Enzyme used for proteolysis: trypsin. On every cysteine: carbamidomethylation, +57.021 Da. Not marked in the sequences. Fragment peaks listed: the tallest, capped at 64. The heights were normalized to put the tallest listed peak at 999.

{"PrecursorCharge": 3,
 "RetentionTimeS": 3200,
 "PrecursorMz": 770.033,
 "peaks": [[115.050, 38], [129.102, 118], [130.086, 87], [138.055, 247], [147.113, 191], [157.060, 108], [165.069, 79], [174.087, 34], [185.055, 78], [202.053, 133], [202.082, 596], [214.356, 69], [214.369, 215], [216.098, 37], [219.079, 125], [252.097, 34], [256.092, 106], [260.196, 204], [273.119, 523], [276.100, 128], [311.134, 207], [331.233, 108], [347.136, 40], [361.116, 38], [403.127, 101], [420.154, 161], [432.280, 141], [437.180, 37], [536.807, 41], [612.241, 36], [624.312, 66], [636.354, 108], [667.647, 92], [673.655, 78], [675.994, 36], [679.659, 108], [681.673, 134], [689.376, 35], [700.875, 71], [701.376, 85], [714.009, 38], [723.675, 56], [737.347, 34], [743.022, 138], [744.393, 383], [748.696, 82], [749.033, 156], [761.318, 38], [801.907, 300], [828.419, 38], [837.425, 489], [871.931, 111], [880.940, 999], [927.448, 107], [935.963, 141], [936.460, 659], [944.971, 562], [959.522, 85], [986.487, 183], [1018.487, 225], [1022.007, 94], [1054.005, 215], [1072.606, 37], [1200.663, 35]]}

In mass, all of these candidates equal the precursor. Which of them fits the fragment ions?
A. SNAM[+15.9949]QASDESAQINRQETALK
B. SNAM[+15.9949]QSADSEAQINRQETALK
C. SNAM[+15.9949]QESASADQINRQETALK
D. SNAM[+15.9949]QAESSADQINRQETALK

The answer is SNAM[+15.9949]QSADSEAQINRQETALK, option B. Ion types: b and y; matched: 19 for A, 21 for B, 16 for C and 16 for D.

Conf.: very strong
Assigned peaks:
y(1)-H2O	129.102
y(1)-NH3	130.086
y(1)	147.113
a(2)	174.087
b(2)-NH3	185.055
b(2)	202.082
QS internal	216.098
AM[+15.9949] internal	219.079
b(3)-NH3	256.092
y(2)	260.196
b(3)	273.119
M[+15.9949]Q internal	276.100
y(3)	331.233
AM[+15.9949]Q internal	347.136
b(4)-NH3	403.127
b(4)	420.154
y(4)	432.280
y(9) 2+	536.807
y(11) 2+	636.354
y(6)	689.376
y(12) 2+	700.875
y(12) 2+ isotope	701.376
y(13) 2+	744.393
parent-CH4SO 3+	748.696
parent-CH4SO 3+ isotope	749.033
y(14) 2+	801.907
y(15)-H2O 2+	828.419
y(15) 2+	837.425
y(16)-H2O 2+	871.931
y(16) 2+	880.940
y(17)-H2O 2+	935.963
y(17)-NH3 2+	936.460
y(17) 2+	944.971
y(8)	959.522
y(18)-CH4SO 2+	986.487
y(18) 2+	1018.487
y(19)-CH4SO 2+	1022.007
y(19) 2+	1054.005
y(9)	1072.606
y(10)	1200.663